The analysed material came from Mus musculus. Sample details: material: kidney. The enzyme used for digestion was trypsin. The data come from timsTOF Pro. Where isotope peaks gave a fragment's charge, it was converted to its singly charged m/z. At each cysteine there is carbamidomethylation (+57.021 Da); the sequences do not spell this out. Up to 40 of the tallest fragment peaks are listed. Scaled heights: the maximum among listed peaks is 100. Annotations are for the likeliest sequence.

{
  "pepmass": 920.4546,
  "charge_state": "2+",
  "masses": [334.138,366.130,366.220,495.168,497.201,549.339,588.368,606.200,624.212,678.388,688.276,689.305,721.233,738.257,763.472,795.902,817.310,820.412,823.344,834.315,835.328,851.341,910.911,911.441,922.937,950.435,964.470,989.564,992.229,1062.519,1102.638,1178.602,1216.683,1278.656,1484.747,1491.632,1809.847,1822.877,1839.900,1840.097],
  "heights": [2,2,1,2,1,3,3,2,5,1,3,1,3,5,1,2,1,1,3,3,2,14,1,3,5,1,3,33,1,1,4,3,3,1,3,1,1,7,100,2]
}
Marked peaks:
1839.900	precursor
989.564	y8
851.341	b7
738.257	b6
624.212	b5
1102.638	y9
911.441	precursor-H2O^2
1216.683	y10
549.339	y5
721.233	b6-NH3
834.315	b7-NH3
823.344	a7
366.130	b3
606.200	b5-H2O
495.168	b4
763.472	y6
Sequence: YSDEENLPEK(+86.04)LAAFK, high, 90%
Modifications: hydroxyisobutyrylation on K10
Precursor mass error: +0.5 ppm
Intensity explained: 79%
Bond coverage: 7 of 14
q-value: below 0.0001
Species: Mus musculus
Neutral mass: 1838.895 Da
Stretches of unproven order: Y1-D3, P8-E9, L11-K15